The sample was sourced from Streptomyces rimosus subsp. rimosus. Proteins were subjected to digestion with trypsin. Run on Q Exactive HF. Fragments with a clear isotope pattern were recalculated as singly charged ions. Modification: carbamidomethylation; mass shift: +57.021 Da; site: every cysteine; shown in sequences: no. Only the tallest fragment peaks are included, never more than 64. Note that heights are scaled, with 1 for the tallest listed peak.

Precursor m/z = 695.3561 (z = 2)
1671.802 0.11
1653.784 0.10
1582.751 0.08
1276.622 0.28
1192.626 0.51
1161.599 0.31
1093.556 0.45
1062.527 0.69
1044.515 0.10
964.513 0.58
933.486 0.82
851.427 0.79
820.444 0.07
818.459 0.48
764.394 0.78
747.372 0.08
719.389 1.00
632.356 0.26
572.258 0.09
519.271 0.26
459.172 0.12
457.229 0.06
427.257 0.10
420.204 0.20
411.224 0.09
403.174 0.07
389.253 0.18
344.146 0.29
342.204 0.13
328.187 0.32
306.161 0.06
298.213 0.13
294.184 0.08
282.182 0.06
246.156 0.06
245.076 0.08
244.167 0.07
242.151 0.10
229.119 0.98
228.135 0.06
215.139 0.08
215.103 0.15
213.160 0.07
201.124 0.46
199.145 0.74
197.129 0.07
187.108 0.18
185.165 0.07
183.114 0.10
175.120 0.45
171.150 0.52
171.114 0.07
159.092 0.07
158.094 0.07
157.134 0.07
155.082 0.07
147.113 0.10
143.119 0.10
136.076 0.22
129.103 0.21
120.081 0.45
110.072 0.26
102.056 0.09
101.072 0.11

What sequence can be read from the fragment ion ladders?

From precursor m/z 695.3561 and charge 2+, the neutral mass comes to 1388.698 Da.

y series from the C-terminal end, starting value H2O + H+ (19.018):
y1 175.120: +156.102 = R
y2 306.161: +131.041 = M
y3 420.204: +114.043 = N
y4 519.271: +99.067 = V
y5 632.356: +113.085 = L/I
y6 719.389: +87.033 = S
y7 818.459: +99.070 = V
y8 933.486: +115.027 = D
y9 1062.527: +129.041 = E
y10 1161.599: +99.072 = V
y11 1276.622: +115.023 = D
Subtracting the last y ion from MH+: 113.08 = L/I

b-ion series, N-terminus onward, starting at 1.007 (a proton):
b2 229.119: +228.112 = a gap, perhaps D + L/I, or E + V, or M + P
b3 328.187: +99.068 = V
b4 457.229: +129.042 = E
b5 572.258: +115.029 = D

With a calculated mass of 1388.697 Da, IDVEDVSLVNMR is the matched peptide. Note that the steps do not separate L from I.

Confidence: confident
Marked peaks: immonium E 102.06 | y1-NH3 158.09 | y1 175.12 | internal LV-CO 185.17 | internal VS 187.11 | a2 201.12 | internal LV 213.16 | internal DV 215.10 | b2 229.12 | internal ED 245.08 | y2 306.16 | b3 328.19 | internal DVE 344.15 | y3-NH3 403.17 | y3 420.20 | b4 457.23 | internal DVED 459.17 | y4 519.27 | b5 572.26 | y5 632.36 | y6 719.39 | y7 818.46 | y8 933.49 | y9-H2O 1044.52 | y9 1062.53 | y10 1161.60 | y11 1276.62